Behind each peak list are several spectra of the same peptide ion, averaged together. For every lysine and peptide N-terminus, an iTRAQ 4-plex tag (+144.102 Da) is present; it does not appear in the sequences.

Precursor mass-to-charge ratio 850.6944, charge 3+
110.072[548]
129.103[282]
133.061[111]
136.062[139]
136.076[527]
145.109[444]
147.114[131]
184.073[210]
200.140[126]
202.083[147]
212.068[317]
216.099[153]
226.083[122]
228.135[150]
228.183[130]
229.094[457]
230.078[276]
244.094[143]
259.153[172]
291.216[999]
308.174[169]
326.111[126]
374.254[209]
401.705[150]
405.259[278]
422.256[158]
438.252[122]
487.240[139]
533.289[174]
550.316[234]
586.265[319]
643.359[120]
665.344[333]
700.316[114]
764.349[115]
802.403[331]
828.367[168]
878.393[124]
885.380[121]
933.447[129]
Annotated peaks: 110.072 imm H, 136.076 imm Y, 145.109 intact tag, 202.083 internal DN-28, 216.099 internal NE-28, 226.083 internal NE-18, 229.094 internal NN, 230.078 internal DN, 244.094 internal NE, 291.216 y1, 308.174 b1, 401.705 y5^2, 422.256 y2, 533.289 y3-17, 550.316 y3, 586.265 b3, 665.344 y4, 802.403 y5, 828.367 b5, 933.447 y6
Matches:
* YYDNQGNNENNM[Oxidation]MHDQMK (good)
* YYDNQGNNENNMM[Oxidation]HDQMK (speculative)
The doubt is over which residue is modified.
Elemental formula: C98[13C]6H156N30[15N]2O37S3; Intensity explained: 65%; Cleavages seen: 9 of 17

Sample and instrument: In terms of species, the sample is from Plasmodium falciparum. The technique used to fragment the peptides was HCD.